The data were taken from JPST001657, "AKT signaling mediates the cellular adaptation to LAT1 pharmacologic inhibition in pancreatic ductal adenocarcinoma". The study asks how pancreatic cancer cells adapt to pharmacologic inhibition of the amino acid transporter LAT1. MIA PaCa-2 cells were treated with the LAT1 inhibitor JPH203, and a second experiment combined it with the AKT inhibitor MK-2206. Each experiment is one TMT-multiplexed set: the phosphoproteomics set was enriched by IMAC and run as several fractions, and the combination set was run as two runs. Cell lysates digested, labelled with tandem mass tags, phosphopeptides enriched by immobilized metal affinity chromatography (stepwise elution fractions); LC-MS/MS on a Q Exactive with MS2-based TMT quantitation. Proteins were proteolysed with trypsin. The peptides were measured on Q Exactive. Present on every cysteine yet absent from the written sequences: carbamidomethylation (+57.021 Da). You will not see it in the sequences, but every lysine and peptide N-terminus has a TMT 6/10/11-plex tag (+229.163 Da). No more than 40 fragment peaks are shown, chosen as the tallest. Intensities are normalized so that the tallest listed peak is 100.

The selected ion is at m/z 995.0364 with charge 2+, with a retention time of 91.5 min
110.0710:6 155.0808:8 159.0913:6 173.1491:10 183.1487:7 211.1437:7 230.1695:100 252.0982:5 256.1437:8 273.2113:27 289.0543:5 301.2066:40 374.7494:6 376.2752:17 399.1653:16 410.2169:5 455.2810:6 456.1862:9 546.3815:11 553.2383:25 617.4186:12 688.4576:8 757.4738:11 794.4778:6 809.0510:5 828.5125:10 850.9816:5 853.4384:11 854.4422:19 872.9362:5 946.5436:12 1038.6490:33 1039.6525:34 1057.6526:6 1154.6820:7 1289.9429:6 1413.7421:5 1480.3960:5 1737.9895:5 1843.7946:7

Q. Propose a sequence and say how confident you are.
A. APGPWDPLAS(ph)AAGLK
How sure: confident

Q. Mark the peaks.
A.
230.1695  whole tag
301.2066  b1
1039.6525  y9-H3PO4 isotope
1038.6490  y9-H3PO4
273.2113  a1
553.2383  int. PGPWD
376.2752  y1
399.1653  int. PWD
617.4186  y4
853.4384  b6
546.3815  y3
757.4738  y6-H3PO4
828.5125  y7-H3PO4
456.1862  int. GPWD
688.4576  y5
455.2810  b3
159.0913  imm. W